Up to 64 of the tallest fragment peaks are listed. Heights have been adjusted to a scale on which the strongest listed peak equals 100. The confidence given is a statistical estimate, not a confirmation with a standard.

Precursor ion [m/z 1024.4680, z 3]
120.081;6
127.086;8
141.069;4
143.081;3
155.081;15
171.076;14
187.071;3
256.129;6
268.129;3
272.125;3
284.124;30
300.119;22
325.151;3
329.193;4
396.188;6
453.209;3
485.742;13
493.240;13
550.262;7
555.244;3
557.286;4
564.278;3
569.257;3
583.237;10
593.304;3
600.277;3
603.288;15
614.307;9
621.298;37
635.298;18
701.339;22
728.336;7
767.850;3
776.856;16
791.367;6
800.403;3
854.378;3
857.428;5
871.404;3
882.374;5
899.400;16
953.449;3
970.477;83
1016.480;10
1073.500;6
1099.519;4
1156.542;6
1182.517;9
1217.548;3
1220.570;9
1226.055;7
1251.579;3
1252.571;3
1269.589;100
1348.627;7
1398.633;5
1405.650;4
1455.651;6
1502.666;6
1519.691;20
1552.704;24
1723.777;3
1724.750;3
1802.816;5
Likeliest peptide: GPP(ox)GPAGAP(ox)GPQGFQGNPGEP(ox)GEP(ox)GVSGPMGPR, fair
Observed mass: 3070.382 Da
Fragment assignments:
1269.589 → y13
970.477 → y10
621.298 → b8
284.124 → int(PGE)
1552.704 → y16
300.119 → int(GEP(ox))
701.339 → y7
1519.691 → b17
635.298 → y13++
776.856 → y16++
155.081 → b2
603.288 → b8-H2O
171.076 → int(P(ox)G)
485.742 → y10++
493.240 → b6
583.237 → int(PGEP(ox)GE)
1016.480 → b12
614.307 → y6
1220.570 → b14
127.086 → a2
1226.055 → y25++
1348.627 → b15
550.262 → b7
728.336 → y15++
1502.666 → b17-NH3
1073.500 → b13
1455.651 → y15
396.188 → int(P(ox)GPQ)
1156.542 → y12
120.081 → Imm-F
791.367 → b10
1802.816 → b20
1398.633 → y14
857.428 → y9
329.193 → y3
557.286 → y5
1405.650 → b16
1099.519 → y11
1723.777 → y18
767.850 → y16-H2O++
187.071 → int(GE)
143.081 → int(P(ox)G-CO)
600.277 → int(P(ox)GPQGF)
1252.571 → y13-NH3
593.304 → a8
800.403 → y8
569.257 → int(P(ox)GEP(ox)GV)
1251.579 → y13-H2O
1217.548 → y25-NH3++
325.151 → b4
953.449 → y10-NH3
268.129 → b3
453.209 → int(P(ox)GPQG)

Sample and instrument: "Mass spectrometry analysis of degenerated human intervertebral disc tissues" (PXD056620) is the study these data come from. The sample material stems from Homo sapiens. Experimental condition: material: intervertebral disc; clinical group: degenerative disc disease. Protein digestion was performed with trypsin. Tandem mass spectra were obtained on Q Exactive HF by means of HCD fragmentation.